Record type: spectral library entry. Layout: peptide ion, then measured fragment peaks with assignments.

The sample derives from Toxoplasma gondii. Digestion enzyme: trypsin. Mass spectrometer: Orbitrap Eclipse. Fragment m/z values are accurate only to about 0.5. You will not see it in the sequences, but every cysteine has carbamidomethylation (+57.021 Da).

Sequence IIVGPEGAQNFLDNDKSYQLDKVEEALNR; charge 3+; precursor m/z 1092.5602
1. pk 175.1 28.1 "y1"
2. pk 199.2 57.1 "a2"
3. pk 200.1 22.3
4. pk 227.2 67.2 "b2"
5. pk 272.2 31.9
6. pk 284.1 24.0
7. pk 354.2 33.6
8. pk 355.2 33.6
9. pk 359.2 23.8
10. pk 585.3 22.5 "y5-NH3"
11. pk 602.4 22.3 "y5"
12. pk 674.2 24.1
13. pk 731.5 26.9 "y6"
14. pk 732.4 21.8
15. pk 742.3 33.0
16. pk 755.6 21.5
17. pk 766.3 23.9
18. pk 847.3 27.1
19. pk 853.6 25.6
20. pk 885.2 24.9
21. pk 959.7 27.3
22. pk 960.6 27.3
23. pk 961.9 22.6 "y16^2"
24. pk 965.6 84.0
25. pk 968.2 23.3
26. pk 972.5 32.2 "b18-H2O^2"
27. pk 978.5 32.0
28. pk 981.6 22.7 "b18^2"
29. pk 984.7 100.0
30. pk 1012.1 44.7
31. pk 1017.4 76.9 "y27^3"
32. pk 1018.1 27.4
33. pk 1019.3 26.2
34. pk 1033.9 35.1
35. pk 1039.6 26.3
36. pk 1050.5 27.8
37. pk 1068.3 38.6
38. pk 1069.1 27.8
39. pk 1073.7 21.6 "y9"
40. pk 1074.4 22.1
41. pk 1076.4 34.0
42. pk 1087.6 27.8
43. pk 1109.7 25.0
44. pk 1149.5 63.6 "y19^2"
45. pk 1188.2 35.7
46. pk 1193.0 23.1
47. pk 1206.4 51.2 "y20^2"
48. pk 1207.4 28.4
49. pk 1210.8 27.4
50. pk 1222.0 24.2
51. pk 1262.5 27.0
52. pk 1271.0 24.1
53. pk 1272.7 26.3
54. pk 1306.1 39.5 "y22^2"
55. pk 1322.4 40.2
56. pk 1334.9 46.8
57. pk 1399.6 24.3
58. pk 1447.7 47.3 "y25^2"
59. pk 1476.2 50.7 "y26^2"
60. pk 1477.0 27.2
61. pk 1483.0 44.5
62. pk 1484.0 52.4
63. pk 1526.0 87.5
64. pk 1526.9 24.1
Assignment confidence: high

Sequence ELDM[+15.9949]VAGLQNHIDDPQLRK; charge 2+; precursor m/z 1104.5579
1. pk 136.1 4.8
2. pk 175.1 5.9
3. pk 340.2 4.8 "b3-H2O"
4. pk 358.2 6.1 "b3"
5. pk 423.2 4.3
6. pk 424.2 5.1
7. pk 441.3 4.7
8. pk 487.2 5.5 "b4-H2O"
9. pk 488.2 4.8
10. pk 505.2 5.0 "b4"
11. pk 513.3 20.5
12. pk 514.3 4.8
13. pk 604.3 5.0 "b5"
14. pk 611.4 4.3
15. pk 624.4 8.0 "y5-NH3"
16. pk 641.5 100.0 "y5"
17. pk 642.5 63.6
18. pk 643.5 12.2
19. pk 739.6 6.4
20. pk 756.5 14.3 "y6"
21. pk 757.5 10.0
22. pk 758.7 4.9
23. pk 768.1 7.7
24. pk 781.6 5.1
25. pk 795.4 5.7
26. pk 803.7 7.8
27. pk 817.6 5.9 "a8"
28. pk 853.4 5.1 "y7-H2O"
29. pk 871.5 7.6 "y7"
30. pk 872.6 7.0
31. pk 893.4 4.9
32. pk 894.6 13.8
33. pk 916.8 4.7
34. pk 917.7 5.4
35. pk 926.7 6.2
36. pk 984.6 6.7 "y8"
37. pk 985.7 7.2
38. pk 986.6 5.0
39. pk 990.6 4.9
40. pk 1032.7 6.8
41. pk 1055.7 4.9
42. pk 1064.3 17.5
43. pk 1065.3 8.0
44. pk 1073.3 42.2
45. pk 1074.3 11.3
46. pk 1087.4 5.1
47. pk 1088.4 5.0
48. pk 1096.5 17.0 "precursor-NH3^2"
49. pk 1121.7 5.9 "y9"
50. pk 1122.7 7.6
51. pk 1235.8 8.1 "y10"
52. pk 1236.8 8.0
53. pk 1347.8 4.7
54. pk 1364.9 8.6
55. pk 1365.9 4.7
56. pk 1504.9 8.3
57. pk 1505.8 5.5
58. pk 1533.9 6.0 "y13"
59. pk 1534.9 13.8
60. pk 1536.0 8.3
61. pk 1568.9 8.2
62. pk 1569.9 4.5
63. pk 1605.0 5.2 "y14"
64. pk 1606.1 14.5
Assignment confidence: high

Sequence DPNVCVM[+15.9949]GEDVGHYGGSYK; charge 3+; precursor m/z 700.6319
1. pk 129.1 12.6 "y1-H2O"
2. pk 133.0 13.0
3. pk 147.2 13.2 "y1"
4. pk 175.1 12.2
5. pk 212.2 15.7
6. pk 214.1 11.6
7. pk 232.2 12.5
8. pk 240.2 27.1
9. pk 260.2 12.4
10. pk 279.2 22.3
11. pk 280.2 18.0
12. pk 288.2 44.9
13. pk 311.2 100.0
14. pk 327.2 26.5 "b3"
15. pk 363.3 24.6
16. pk 364.0 12.8
17. pk 382.2 42.9
18. pk 398.3 13.0 "a4"
19. pk 399.3 17.1
20. pk 403.3 22.2
21. pk 426.2 23.5 "b4"
22. pk 474.3 25.8
23. pk 484.3 12.9 "y9^2"
24. pk 511.4 21.6 "y5"
25. pk 542.3 21.9
26. pk 545.4 30.7
27. pk 587.6 17.9
28. pk 589.5 11.3
29. pk 616.4 44.5
30. pk 647.1 27.2
31. pk 655.3 11.1
32. pk 656.6 14.6
33. pk 657.4 17.6 "y6-NH3 or a6"
34. pk 662.5 12.1
35. pk 674.3 25.7 "y6"
36. pk 675.6 14.0
37. pk 676.6 20.1
38. pk 682.6 14.2
39. pk 691.6 13.2
40. pk 695.3 12.0
41. pk 708.6 25.7 "y13^2"
42. pk 727.5 12.3
43. pk 737.8 11.2
44. pk 745.4 27.0
45. pk 758.5 16.3
46. pk 777.4 16.3
47. pk 797.6 11.3
48. pk 806.2 22.8
49. pk 807.2 11.9
50. pk 829.7 16.3
51. pk 838.1 43.8 "y15^2"
52. pk 839.1 15.2
53. pk 855.6 16.1
54. pk 860.5 69.9
55. pk 868.6 19.3 "y8"
56. pk 869.6 23.0
57. pk 887.4 13.4
58. pk 967.6 13.0 "y9"
59. pk 1020.6 87.8
60. pk 1021.5 19.0
61. pk 1082.7 15.1 "y10"
62. pk 1091.6 15.1
63. pk 1268.7 13.7 "y12"
64. pk 1269.8 12.9 "y12 iso1"
Assignment confidence: high